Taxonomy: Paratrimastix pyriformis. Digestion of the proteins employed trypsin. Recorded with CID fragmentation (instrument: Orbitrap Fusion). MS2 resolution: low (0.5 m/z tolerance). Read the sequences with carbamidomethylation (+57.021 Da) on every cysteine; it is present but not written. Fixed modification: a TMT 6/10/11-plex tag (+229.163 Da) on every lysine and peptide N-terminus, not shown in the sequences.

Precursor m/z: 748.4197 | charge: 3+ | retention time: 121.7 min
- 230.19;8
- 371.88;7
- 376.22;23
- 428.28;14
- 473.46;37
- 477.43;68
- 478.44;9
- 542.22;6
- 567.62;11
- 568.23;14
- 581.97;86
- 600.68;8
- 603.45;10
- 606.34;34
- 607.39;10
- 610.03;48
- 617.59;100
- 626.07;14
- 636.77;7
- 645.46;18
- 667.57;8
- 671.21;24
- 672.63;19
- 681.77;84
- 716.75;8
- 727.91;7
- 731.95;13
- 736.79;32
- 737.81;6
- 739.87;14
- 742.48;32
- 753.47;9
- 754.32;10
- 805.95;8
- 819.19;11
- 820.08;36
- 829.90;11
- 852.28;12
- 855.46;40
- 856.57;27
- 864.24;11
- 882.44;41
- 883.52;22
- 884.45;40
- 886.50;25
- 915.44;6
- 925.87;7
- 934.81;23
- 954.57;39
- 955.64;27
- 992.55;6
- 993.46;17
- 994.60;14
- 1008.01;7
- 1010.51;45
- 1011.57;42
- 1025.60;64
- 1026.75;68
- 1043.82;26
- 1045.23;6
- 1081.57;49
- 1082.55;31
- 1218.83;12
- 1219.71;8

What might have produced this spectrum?
- AQLEALVAHAQEFETK | confident

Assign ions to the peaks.
b5^2 = 371.88; y1 = 376.22; b6^2 = 428.28; y2 = 477.43; y2+i = 478.44; b3 = 542.22; y13^3 = 568.23; b9^2 = 581.97; y3 = 606.34; y3+i = 607.39; y8^2 = 610.03; b10^2 = 617.59; y9^2 = 645.46; b11^2 = 681.77; y4 = 753.47; b6 = 855.46; b6+i = 856.57; y5 = 882.44; y5+i = 883.52; b14^2 = 884.45; b15^2 = 934.81; b7 = 954.57; b7+i = 955.64; y6-H2O = 992.55; y6-NH3 = 993.46; y6-NH3+i = 994.60; y6 = 1010.51; b8 = 1025.60; y7 = 1081.57; y7+i = 1082.55

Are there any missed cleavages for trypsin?
No missed cleavages.

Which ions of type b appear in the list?
b3, b5, b6, b7, b8, b9, b10, b11, b14 and b15.

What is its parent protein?
Uncharacterized protein (PAPYR_6281, A0ABQ8UFH6), residues 48 to 63.

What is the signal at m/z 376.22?
m/z 376.22 is identified as y1, representing the last residue (K), charge 1+.